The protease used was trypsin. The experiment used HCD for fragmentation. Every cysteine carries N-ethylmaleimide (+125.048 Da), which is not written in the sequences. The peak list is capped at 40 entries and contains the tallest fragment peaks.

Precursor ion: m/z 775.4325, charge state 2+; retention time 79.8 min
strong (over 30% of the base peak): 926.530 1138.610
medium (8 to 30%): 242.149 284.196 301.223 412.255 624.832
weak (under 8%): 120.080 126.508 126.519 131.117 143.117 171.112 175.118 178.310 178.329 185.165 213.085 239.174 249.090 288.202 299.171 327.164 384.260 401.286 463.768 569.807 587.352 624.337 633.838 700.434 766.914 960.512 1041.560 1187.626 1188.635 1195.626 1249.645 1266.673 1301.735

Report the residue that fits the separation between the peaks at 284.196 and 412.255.
The interval measures 128.059 and matches glutamine (Q), residue mass 128.059.

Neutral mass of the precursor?
A neutral mass of 1548.850 Da follows from (m/z − 1.00728) × 2.

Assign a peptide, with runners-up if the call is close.
1) LGLQPDPEIGEILR | very high

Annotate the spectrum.
143.12,a2
171.11,b2
175.12,y1
213.09,PD internal
242.15,LQ internal
284.20,b3
288.20,y2
299.17,GLQ internal
384.26,y3-NH3
401.29,y3
412.26,b4
463.77,y8^2+
569.81,y10^2+
587.35,y5
624.34,b6
624.83,y11-H2O^2+
633.84,y11^2+
700.43,y6
766.91,prec-NH3^2+
926.53,y8
1041.56,y9
1138.61,y10
1249.65,y11-NH3
1266.67,y11

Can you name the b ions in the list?
b2, b3, b4 and b6.

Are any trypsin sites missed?
No missed sites.

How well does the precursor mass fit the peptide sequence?
The mass error is -0.5 ppm, as the calculated m/z is 775.4329.